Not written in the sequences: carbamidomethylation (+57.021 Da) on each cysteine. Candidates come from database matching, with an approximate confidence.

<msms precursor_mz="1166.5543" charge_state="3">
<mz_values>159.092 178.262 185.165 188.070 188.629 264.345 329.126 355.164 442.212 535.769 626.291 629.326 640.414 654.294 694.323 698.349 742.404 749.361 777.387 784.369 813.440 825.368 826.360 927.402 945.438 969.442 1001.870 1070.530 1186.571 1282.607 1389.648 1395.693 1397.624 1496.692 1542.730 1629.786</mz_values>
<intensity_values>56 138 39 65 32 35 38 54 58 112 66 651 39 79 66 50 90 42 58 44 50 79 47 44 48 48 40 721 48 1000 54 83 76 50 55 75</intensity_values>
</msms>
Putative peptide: NNSQIHMPGVGDFVASDVSFLPDPCALPEQQK
Assignment confidence: good
Runners-up: none
Mods: only the fixed ones | Precursor error: +0.6 ppm | Intensity explained: 79% | Bond coverage: 12 of 31 | Organism: Mus musculus | Precursor neutral mass: 3496.641 Da
Peak assignments:
PCA internal: 329.13
PEQ internal: 355.16
PCAL internal: 442.21
y9(2+): 535.77
y5: 629.33
PDPCAL internal: 654.29
b6: 694.32
y12(2+): 698.35
y6: 742.40
b15(2+): 784.37
y7: 813.44
b7: 825.37
b19-H2O(2+): 969.44
y9: 1070.53
y11: 1282.61
y12: 1395.69
b13: 1397.62
b14: 1496.69
y14: 1629.79

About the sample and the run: Source species: Mus musculus. Sample conditions: strain: EGFP-SSC cell line; material: spermatogonial stem cell lysate; treatment: H3K9me2 peptide bait; time: 48 h differentiation co-culture; extract: biotin-streptavidin peptide pull-down, on-bead digest. Enzyme: trypsin. For these measurements the instrument was Orbitrap Fusion Lumos. Charge deconvolution was applied to those fragments whose charge was readable.